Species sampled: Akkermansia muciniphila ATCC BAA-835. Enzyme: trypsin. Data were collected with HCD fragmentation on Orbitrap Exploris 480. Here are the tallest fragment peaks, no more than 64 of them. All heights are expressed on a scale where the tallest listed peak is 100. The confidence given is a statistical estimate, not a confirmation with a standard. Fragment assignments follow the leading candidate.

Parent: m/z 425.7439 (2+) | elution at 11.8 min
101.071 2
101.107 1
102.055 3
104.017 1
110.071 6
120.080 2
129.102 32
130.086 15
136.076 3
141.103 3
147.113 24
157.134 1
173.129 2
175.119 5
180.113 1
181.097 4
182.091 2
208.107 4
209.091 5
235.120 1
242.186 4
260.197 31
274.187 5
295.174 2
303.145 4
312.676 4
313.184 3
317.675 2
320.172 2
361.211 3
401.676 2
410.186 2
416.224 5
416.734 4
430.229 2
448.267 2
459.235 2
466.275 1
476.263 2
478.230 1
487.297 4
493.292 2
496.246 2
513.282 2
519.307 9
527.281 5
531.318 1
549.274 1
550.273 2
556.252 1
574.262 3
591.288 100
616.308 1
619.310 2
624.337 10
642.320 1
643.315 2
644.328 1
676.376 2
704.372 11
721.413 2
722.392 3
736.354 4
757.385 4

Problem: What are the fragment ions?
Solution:
m/z 147.11: y1 +K
m/z 260.20: y2 +L
m/z 531.32: y5 +GVD
m/z 320.17: b2 +YR
m/z 476.26: b4 +GV
m/z 591.29: b5 +D
m/z 704.37: b6 +L
m/z 129.10: y1-H2O
m/z 130.09: y1-NH3
m/z 242.19: y2-H2O
m/z 303.15: b2-NH3
m/z 459.24: b4-NH3
m/z 574.26: b5-NH3
m/z 448.27: a4
m/z 676.38: a6
m/z 416.73: p-H2O++
m/z 101.11: Imm-K
m/z 136.08: Imm-Y

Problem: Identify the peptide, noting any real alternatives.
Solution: YRGVDLK (strong)